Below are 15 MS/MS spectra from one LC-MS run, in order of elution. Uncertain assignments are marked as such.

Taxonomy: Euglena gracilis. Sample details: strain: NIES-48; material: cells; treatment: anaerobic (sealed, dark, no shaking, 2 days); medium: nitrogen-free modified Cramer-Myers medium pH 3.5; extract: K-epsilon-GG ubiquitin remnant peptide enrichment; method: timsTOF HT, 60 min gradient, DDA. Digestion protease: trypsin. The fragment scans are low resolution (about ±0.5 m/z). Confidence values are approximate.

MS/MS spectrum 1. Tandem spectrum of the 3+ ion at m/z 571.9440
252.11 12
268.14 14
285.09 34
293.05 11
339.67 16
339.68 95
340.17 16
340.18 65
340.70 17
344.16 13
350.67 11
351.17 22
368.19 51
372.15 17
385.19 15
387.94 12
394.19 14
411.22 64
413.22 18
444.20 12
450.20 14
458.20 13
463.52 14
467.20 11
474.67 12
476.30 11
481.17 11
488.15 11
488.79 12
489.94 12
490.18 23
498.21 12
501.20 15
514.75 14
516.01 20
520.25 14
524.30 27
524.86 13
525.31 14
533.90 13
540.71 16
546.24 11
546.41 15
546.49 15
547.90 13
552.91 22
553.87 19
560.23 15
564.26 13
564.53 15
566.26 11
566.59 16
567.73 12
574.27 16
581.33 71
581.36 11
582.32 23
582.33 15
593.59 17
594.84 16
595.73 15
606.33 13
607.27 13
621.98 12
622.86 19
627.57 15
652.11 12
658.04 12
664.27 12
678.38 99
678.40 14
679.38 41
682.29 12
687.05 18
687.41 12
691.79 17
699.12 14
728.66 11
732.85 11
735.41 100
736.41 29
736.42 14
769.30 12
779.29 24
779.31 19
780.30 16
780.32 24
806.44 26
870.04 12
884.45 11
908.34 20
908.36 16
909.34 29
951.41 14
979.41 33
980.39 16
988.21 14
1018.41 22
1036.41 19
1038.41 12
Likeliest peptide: K(+114.04)EEYDEAGPGIVHR (confident)
Modified residues: a diglycine remnant of ubiquitin on K1
Chemical formula: C73H112N22O26
Observed mass: 1712.810 Da
Peak identities:
- 339.68: y6^2+
- 344.16: a2
- 368.19: y7^2+
- 372.15: b2
- 394.19: y3-17
- 411.22: y3
- 490.18: b7^2+
- 501.20: b3
- 524.30: y4
- 564.26: y5-17
- 581.33: y5
- 664.27: b4
- 678.38: y6
- 735.41: y7
- 779.29: b5
- 806.44: y8
- 908.34: b6
- 979.41: b7
- 980.39: b7 13C
- 1036.41: b8

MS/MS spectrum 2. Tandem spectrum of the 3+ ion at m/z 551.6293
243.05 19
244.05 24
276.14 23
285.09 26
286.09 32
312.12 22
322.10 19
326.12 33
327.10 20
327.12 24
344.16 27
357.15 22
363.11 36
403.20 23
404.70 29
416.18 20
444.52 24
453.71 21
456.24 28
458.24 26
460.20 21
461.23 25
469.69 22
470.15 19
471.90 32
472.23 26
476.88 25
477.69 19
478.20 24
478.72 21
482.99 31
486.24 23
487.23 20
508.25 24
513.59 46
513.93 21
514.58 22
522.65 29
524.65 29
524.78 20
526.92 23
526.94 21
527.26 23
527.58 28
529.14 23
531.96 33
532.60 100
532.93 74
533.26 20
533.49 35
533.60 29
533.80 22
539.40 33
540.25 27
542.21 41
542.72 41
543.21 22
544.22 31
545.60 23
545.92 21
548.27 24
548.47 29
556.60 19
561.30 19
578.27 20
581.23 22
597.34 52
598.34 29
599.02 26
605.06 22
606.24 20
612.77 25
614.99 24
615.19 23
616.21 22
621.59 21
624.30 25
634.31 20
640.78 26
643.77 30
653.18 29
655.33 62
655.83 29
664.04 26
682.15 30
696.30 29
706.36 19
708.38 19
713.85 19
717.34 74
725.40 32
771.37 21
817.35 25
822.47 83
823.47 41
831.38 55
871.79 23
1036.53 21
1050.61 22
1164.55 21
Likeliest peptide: K(+114.04)TMELNPQHSIIK (confident)
Modified residues: a diglycine remnant of ubiquitin on K1
Chemical formula: C71H121N21O22S
Observed mass: 1651.866 Da
Peak identities:
- 326.12: b2-18
- 344.16: b2
- 363.11: y6^2+
- 416.18: b6^2+
- 460.20: y4
- 545.92: prec-18^3+
- 597.34: y5
- 640.78: b10^2+
- 655.33: y11^2+
- 717.34: b5
- 725.40: y6
- 822.47: y7
- 823.47: y7 13C
- 831.38: b6

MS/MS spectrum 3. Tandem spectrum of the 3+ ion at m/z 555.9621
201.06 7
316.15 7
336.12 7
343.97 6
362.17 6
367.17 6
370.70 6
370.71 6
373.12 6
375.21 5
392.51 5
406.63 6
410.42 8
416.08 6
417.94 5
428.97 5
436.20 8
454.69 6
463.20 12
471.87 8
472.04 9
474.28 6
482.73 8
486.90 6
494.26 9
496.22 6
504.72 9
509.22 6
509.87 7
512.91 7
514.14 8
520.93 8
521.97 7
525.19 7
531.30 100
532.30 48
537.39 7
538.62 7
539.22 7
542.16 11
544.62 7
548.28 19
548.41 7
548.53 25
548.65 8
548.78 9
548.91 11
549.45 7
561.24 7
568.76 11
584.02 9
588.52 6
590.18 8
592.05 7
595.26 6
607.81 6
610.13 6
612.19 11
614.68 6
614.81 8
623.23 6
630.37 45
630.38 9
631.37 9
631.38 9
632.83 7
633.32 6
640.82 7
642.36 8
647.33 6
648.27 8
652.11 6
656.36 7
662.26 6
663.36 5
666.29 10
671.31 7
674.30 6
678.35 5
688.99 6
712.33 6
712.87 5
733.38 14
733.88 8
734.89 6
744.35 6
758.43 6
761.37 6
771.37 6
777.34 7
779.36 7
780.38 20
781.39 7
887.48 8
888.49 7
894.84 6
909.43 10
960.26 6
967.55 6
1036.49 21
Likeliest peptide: AESKYSIEQVGVTVR (confident)
Modified residues: none
Chemical formula: C72H120N20O25
Observed mass: 1664.864 Da
Peak identities:
- 201.06: b2
- 375.21: y3
- 474.28: y4
- 531.30: y5
- 532.30: y5 13C
- 561.24: b5-18
- 568.76: b10^2+
- 630.37: y6
- 648.27: b6-18
- 666.29: b6
- 733.38: y13^2+
- 758.43: y7
- 779.36: b7
- 887.48: y8
- 1036.49: b9

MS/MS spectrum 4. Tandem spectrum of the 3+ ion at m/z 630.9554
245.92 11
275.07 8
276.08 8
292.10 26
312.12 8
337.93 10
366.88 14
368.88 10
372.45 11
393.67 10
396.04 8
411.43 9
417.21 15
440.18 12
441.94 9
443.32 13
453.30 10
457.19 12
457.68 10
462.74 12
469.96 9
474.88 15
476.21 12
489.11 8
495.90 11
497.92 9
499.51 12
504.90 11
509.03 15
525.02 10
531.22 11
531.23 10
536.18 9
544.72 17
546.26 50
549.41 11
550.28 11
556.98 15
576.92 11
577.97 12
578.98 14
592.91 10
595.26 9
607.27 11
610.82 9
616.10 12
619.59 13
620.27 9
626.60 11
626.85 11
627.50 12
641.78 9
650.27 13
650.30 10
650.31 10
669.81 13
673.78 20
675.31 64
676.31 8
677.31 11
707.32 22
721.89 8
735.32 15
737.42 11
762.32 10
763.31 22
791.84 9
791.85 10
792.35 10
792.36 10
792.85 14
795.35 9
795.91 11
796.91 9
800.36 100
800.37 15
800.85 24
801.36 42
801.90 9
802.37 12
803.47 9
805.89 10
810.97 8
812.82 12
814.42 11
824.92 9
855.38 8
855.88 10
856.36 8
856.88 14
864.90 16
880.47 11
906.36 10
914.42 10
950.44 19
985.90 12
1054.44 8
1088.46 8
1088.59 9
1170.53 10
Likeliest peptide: YQWDKGYFQEEIER (confident)
Modified residues: none
Chemical formula: C87H119N21O27
Observed mass: 1889.844 Da
Peak identities:
- 275.07: b2-17
- 292.10: b2
- 417.21: y3
- 544.72: b8^2+
- 546.26: y4
- 675.31: y5
- 676.31: y5 13C
- 707.32: y11^2+
- 800.36: y12^2+
- 950.44: y7
- 1088.46: b8
- 1170.53: y9

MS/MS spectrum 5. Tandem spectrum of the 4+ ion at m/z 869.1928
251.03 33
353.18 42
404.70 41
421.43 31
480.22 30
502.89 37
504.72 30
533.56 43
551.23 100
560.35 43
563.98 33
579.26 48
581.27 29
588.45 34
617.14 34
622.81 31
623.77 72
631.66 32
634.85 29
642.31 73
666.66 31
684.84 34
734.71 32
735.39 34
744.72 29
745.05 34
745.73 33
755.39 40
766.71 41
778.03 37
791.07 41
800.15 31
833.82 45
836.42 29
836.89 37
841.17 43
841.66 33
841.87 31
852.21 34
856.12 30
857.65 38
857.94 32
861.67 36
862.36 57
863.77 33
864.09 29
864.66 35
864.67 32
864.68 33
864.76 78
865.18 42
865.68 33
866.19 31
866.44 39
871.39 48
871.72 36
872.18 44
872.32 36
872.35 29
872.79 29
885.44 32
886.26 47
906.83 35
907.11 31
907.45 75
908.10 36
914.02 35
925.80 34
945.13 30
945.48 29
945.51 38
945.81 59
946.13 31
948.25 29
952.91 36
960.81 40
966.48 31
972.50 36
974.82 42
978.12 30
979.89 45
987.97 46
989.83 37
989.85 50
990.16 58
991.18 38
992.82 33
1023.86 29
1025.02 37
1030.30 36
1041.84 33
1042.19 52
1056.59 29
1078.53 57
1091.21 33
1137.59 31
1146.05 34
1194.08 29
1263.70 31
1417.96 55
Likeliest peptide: IQEHAGSYTNVYIKQVKTGITEEEISGFFGK (confident)
Modified residues: none
Chemical formula: C157H241N39O50
Observed mass: 3472.742 Da
Peak identities:
- 579.26: b5
- 581.27: y16^3+
- 642.31: y6
- 744.72: b20^3+
- 755.39: y7
- 871.39: y16^2+
- 886.26: b8
- 1137.59: y20^2+

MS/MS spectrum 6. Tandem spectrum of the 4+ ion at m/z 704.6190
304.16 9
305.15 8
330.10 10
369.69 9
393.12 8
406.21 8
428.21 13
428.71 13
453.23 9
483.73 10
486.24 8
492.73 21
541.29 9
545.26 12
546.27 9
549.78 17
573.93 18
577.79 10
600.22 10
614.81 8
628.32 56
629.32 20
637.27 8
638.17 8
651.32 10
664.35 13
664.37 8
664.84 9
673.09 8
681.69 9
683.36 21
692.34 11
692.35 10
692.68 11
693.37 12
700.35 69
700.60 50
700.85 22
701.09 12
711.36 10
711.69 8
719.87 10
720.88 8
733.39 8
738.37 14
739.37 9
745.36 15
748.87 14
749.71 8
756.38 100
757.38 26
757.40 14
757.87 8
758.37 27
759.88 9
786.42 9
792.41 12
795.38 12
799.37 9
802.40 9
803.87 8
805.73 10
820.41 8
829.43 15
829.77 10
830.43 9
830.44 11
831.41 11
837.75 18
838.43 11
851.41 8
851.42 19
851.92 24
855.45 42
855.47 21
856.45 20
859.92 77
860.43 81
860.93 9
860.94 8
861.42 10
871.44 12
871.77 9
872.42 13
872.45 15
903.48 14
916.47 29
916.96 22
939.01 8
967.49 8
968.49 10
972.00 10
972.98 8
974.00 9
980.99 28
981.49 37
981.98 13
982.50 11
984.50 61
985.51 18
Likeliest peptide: EAEIKNGRLAMIGMFGLEVQSHVTGK (confident)
Modified residues: none
Chemical formula: C122H203N35O37S2
Observed mass: 2814.447 Da
Peak identities:
- 305.15: y3
- 330.10: b3
- 541.29: y5
- 628.32: y6
- 629.32: y6 13C
- 692.34: b13^2+ or y19^3+
- 700.35: prec-18^4+
- 738.37: y7-18
- 745.36: y14^2+
- 756.38: y7
- 757.38: y7 13C
- 757.87: b14^2+
- 831.41: b15^2+
- 855.45: y8
- 860.43: b16^2+
- 916.47: b17^2+
- 967.49: y9-17
- 981.49: b18^2+
- 984.50: y9
- 985.51: y9 13C

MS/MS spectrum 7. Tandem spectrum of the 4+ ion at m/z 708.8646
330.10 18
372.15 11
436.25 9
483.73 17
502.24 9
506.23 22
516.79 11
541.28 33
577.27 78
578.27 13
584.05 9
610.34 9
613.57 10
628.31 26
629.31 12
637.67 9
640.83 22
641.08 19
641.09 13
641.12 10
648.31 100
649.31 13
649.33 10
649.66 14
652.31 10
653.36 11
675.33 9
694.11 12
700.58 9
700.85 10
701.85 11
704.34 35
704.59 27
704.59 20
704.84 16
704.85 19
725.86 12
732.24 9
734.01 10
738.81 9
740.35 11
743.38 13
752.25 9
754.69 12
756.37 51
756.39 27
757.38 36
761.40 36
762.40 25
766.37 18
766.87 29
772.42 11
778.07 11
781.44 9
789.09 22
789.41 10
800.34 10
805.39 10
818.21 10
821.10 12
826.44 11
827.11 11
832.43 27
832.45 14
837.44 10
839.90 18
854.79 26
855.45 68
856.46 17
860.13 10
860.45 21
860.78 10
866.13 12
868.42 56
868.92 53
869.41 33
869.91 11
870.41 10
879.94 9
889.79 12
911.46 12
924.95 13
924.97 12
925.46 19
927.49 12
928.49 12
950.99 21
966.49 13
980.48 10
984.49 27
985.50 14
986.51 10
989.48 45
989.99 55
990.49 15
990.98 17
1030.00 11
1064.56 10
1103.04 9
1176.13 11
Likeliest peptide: EAEIKNGRLAM(+15.99)NGMFGLEVQSHVTGK (probable); or EAEIKNGRLAMNGM(+15.99)FGLEVQSHVTGK (unlikely)
Too few site-determining ions to place the modification firmly.
Modified residues: oxidation on M11
Chemical formula: C120H198N36O39S2
Observed mass: 2831.429 Da
Peak identities (best match):
- 330.10: b3
- 541.28: y5
- 610.34: y6-18
- 628.31: y6
- 629.31: y6 13C
- 700.85: b13^2+
- 704.34: prec-18^4+
- 756.37: y7
- 766.37: b14^2+
- 839.90: b15^2+
- 855.45: y8
- 856.46: y8 13C
- 868.42: b16^2+
- 911.46: y17^2+
- 924.95: b17^2+
- 966.49: y9-18
- 984.49: y9
- 985.50: y9 13C
- 989.48: b18^2+
- 1064.56: b10-18
- 1103.04: b20^2+

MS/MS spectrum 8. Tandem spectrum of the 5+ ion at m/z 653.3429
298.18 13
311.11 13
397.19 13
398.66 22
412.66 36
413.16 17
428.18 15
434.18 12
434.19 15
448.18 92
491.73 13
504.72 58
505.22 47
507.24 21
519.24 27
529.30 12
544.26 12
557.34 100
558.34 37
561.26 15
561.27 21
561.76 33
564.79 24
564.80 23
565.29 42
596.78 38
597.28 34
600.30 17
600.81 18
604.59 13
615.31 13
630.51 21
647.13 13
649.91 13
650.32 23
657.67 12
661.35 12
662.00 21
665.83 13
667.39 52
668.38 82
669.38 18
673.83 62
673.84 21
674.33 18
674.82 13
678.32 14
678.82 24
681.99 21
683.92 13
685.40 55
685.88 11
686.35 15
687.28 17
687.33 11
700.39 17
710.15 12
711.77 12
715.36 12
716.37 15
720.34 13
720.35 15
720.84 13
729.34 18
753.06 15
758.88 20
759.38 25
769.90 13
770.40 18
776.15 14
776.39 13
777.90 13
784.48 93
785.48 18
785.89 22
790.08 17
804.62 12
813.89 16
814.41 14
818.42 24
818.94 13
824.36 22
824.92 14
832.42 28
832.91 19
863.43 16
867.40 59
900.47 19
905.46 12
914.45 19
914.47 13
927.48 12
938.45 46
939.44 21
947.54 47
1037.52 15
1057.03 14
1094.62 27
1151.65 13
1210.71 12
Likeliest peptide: DGQTREHALLAYTLGVKQMIVATNKFDDK (confident)
Modified residues: none
Chemical formula: C143H232N40O45S
Observed mass: 3261.678 Da
Peak identities:
- 412.66: b7^2+
- 448.18: b8^2+
- 504.72: b9^2+
- 561.76: b10^2+
- 565.29: y15^3+
- 596.78: b11^2+
- 649.91: prec-18^5+
- 687.28: b6
- 813.89: b15^2+ or y22^3+
- 818.94: y14^2+
- 824.36: b7
- 863.43: b16^2+
- 867.40: y7
- 927.48: b17^2+
- 938.45: y8
- 939.44: y8 13C
- 1037.52: y9
- 1057.03: b19^2+

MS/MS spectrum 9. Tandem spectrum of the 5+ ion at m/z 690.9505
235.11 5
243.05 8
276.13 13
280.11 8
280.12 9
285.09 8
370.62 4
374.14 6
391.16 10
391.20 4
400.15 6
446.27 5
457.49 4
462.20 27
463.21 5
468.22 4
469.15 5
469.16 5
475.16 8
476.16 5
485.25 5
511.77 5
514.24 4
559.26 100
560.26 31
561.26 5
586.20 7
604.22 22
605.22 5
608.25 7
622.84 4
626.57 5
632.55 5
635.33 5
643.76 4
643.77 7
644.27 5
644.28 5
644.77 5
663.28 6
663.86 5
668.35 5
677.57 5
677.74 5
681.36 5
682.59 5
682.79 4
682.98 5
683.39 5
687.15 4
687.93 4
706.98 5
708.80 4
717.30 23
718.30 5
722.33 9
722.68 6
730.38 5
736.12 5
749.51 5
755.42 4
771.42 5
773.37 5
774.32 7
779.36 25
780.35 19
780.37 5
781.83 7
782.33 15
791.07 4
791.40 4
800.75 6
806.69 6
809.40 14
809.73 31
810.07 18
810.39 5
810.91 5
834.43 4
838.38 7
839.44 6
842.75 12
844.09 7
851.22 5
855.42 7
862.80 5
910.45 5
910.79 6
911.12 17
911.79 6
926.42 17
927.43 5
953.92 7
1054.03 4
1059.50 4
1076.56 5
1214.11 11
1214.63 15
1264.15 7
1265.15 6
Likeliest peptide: VYTSRYIGSMVGDVHRTLLYGGVFGYPADTR (probable)
Modified residues: none
Chemical formula: C156H236N42O45S
Observed mass: 3449.716 Da
Peak identities:
- 235.11: a2
- 276.13: y2
- 280.12: y5^2+
- 374.14: y3-17
- 391.16: y3
- 462.20: y4
- 463.21: y4 13C
- 559.26: y5
- 560.26: y5 13C
- 717.30: b19^3+
- 722.33: y6
- 779.36: y7
- 809.73: b22^3+
- 842.75: b23^3+
- 926.42: y8
- 927.43: y8 13C
- 1214.11: b22^2+

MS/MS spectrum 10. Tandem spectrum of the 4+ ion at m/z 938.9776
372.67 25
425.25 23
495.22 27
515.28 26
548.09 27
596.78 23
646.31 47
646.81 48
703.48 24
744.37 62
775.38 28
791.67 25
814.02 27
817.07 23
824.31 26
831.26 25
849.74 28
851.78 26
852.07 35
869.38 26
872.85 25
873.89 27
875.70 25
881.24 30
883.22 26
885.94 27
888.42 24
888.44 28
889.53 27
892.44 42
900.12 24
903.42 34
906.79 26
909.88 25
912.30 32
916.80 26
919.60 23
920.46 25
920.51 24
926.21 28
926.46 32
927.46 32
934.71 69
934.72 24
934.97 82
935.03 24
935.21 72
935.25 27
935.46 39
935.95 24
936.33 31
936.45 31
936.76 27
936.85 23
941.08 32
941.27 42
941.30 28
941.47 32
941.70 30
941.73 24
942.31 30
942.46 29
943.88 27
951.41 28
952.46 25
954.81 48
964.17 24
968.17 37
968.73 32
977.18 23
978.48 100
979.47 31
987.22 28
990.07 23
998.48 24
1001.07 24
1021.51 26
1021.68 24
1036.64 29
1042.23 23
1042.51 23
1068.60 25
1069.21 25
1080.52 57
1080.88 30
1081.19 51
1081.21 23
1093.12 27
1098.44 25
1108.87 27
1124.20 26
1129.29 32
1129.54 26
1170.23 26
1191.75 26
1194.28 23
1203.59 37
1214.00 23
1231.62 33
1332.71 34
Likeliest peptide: RAESKYSIEQVGVTVRFFGGSFDTLSFNDPATVK (probable)
Modified residues: none
Chemical formula: C169H258N44O53
Observed mass: 3751.881 Da
Peak identities:
- 515.28: y5
- 596.78: b10^2+ or y11^2+
- 646.31: b11^2+
- 744.37: y7
- 934.71: prec-18^4+
- 935.46: b8
- 978.48: y9
- 979.47: y9 13C
- 1080.52: b29^3+
- 1203.59: y22^2+
- 1231.62: y23^2+

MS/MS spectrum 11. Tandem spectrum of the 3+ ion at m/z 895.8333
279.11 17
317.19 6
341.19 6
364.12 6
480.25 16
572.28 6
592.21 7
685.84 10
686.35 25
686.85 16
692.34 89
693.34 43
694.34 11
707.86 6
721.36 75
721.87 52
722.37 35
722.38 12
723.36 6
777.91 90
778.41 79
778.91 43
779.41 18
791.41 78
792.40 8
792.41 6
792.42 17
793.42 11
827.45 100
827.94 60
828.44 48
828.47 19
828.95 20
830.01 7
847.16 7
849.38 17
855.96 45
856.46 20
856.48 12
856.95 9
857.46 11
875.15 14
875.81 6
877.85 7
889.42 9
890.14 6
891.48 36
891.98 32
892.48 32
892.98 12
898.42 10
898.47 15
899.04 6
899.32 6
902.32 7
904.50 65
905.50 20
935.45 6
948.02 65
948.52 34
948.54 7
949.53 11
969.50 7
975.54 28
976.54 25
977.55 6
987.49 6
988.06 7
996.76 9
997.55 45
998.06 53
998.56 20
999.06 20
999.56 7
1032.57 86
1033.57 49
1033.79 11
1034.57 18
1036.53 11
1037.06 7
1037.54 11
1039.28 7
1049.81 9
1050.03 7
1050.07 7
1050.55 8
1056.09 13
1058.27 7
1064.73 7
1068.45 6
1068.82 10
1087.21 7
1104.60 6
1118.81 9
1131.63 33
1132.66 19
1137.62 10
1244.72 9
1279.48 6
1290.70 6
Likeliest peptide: IAEVYHGRLAM(+15.99)LAIVGALVPDYLGK (confident)
Modified residues: oxidation on M11
Chemical formula: C124H201N31O33S
Observed mass: 2684.478 Da
Peak identities:
- 317.19: y3
- 480.25: y4
- 686.35: b12^2+
- 692.34: y6
- 693.34: y6 13C
- 721.36: b13^2+
- 777.91: b14^2+
- 791.41: y7
- 792.40: y7 13C
- 827.45: b15^2+
- 855.96: b16^2+
- 891.48: b17^2+
- 898.47: a8
- 904.50: y8
- 905.50: y8 13C
- 948.02: b18^2+
- 975.54: y9
- 998.06: b19^2+
- 1032.57: y10
- 1033.57: y10 13C
- 1037.06: b20-18^2+
- 1056.09: y20^2+
- 1131.63: y11
- 1132.66: y11 13C
- 1137.62: y21^2+
- 1244.72: y12

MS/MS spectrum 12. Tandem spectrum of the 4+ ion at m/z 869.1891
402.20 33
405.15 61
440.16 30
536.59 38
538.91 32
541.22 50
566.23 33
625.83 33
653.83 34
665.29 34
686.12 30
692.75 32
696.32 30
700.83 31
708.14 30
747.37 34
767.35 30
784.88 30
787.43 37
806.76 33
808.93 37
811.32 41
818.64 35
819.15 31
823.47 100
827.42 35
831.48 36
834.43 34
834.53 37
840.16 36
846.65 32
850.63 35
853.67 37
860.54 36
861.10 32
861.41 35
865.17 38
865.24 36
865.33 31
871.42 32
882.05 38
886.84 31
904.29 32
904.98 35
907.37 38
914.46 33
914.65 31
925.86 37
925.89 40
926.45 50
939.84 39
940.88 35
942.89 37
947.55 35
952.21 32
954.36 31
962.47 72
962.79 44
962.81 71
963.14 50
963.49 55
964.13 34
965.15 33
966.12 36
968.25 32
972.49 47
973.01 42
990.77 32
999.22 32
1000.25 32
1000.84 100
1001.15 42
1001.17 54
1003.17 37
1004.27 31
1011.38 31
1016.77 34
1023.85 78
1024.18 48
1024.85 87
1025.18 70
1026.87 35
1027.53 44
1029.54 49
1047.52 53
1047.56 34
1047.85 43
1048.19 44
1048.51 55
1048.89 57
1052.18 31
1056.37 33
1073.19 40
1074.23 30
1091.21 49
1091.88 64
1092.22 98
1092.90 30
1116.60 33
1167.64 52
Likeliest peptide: TTMAALYTHHQYIAGFIM(+15.99)TGAFAHGAIFFIR (likely); or TTM(+15.99)AALYTHHQYIAGFIMTGAFAHGAIFFIR (unlikely)
Too few site-determining ions to place the modification firmly.
Observed mass: 3472.727 Da
Peak identities (best match):
- 405.15: b4
- 823.47: y7
- 834.53: y15^2+

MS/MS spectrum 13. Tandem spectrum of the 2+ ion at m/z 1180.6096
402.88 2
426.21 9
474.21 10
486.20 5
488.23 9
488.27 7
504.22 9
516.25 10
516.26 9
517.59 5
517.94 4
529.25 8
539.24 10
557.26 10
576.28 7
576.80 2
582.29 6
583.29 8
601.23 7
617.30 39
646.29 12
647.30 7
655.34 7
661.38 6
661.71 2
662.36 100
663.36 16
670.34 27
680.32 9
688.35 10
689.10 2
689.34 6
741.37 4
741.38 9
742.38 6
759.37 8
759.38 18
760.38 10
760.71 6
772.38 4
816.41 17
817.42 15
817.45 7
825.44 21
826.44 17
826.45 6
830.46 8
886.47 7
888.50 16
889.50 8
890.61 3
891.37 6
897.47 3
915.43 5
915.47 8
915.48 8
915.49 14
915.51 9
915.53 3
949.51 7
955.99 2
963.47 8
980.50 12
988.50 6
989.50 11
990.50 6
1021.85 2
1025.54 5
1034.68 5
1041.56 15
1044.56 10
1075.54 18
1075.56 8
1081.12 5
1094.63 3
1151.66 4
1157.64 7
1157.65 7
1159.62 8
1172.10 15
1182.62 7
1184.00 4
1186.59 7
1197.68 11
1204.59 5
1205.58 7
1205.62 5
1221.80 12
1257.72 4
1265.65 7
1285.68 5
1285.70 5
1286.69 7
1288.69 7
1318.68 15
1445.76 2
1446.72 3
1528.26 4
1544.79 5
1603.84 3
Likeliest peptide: ISAMITAAGVQIESYYPSLFAK (confident)
Modified residues: none
Chemical formula: C109H170N24O32S
Observed mass: 2359.205 Da
Peak identities:
- 488.23: a5
- 516.25: b5
- 617.30: b6
- 662.36: y6
- 663.36: y6 13C
- 670.34: b7-18
- 688.35: b7
- 741.38: b8-18
- 759.38: b8
- 760.38: b8 13C
- 816.41: b9
- 825.44: y7
- 897.47: b10-18
- 915.49: b10
- 988.50: y8
- 1025.54: b11-18
- 1075.54: y9
- 1186.59: y10-18
- 1204.59: y10
- 1285.68: b13
- 1445.76: y12
- 1544.79: y13

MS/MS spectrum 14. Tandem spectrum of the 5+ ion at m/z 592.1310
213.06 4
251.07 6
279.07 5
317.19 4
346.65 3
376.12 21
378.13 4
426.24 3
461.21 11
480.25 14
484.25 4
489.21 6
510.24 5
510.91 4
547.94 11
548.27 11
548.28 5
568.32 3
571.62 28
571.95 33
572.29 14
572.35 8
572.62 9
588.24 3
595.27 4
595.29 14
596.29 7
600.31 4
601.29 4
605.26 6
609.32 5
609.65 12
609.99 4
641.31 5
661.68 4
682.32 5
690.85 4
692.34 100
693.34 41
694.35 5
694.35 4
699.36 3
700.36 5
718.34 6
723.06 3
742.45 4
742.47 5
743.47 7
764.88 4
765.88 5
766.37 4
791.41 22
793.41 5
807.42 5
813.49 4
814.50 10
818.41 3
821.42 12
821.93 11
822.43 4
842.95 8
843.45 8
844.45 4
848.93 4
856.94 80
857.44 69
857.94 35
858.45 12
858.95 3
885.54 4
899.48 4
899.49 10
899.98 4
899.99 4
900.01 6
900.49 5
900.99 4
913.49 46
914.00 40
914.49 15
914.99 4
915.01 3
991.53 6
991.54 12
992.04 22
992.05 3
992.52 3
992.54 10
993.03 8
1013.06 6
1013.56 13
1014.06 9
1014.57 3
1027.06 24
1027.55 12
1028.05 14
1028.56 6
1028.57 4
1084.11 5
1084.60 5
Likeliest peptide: MRIAEVYHGRLAMLAIVGALVPDYLGK (confident)
Modified residues: none
Chemical formula: C135H222N36O34S2
Observed mass: 2955.619 Da
Peak identities:
- 317.19: y3
- 480.25: y4
- 548.27: b14^3+
- 571.95: b15^3+
- 595.29: y5
- 596.29: y5 13C
- 601.29: b5
- 609.65: b16^3+
- 692.34: y6
- 693.34: y6 13C
- 700.36: b6
- 791.41: y7
- 821.42: b14^2+
- 856.94: b15^2+
- 913.49: b16^2+
- 992.04: b18^2+
- 1027.06: b19^2+

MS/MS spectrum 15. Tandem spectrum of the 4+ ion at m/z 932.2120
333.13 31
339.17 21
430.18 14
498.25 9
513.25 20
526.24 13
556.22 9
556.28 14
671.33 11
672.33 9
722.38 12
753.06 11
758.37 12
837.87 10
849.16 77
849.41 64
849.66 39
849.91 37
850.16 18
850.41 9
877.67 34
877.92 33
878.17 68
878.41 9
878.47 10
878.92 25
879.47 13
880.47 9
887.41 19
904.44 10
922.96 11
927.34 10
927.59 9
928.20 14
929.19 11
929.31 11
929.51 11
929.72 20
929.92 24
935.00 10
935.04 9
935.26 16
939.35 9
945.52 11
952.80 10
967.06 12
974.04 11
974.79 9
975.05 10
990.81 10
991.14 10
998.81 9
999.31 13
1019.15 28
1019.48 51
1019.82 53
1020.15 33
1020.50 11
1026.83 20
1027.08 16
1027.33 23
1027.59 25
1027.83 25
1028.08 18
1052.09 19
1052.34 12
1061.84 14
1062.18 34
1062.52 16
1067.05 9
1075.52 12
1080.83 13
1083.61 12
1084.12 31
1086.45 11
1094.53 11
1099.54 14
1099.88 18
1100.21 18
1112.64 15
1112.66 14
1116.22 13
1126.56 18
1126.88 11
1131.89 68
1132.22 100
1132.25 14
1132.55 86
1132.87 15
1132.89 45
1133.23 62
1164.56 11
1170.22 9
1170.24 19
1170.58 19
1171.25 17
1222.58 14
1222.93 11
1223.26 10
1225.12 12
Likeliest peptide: AFNPLQSEETYSMVTANRFWSQIFGVAFSNKR (probable)
Modified residues: none
Chemical formula: C169H249N45O49S
Observed mass: 3724.819 Da
Peak identities:
- 333.13: b3
- 430.18: b4
- 671.33: b6
- 722.38: y6
- 758.37: b7
- 878.17: y8
- 887.41: b8
- 1019.48: y26^3+
- 1062.18: y27^3+
- 1132.22: y29^3+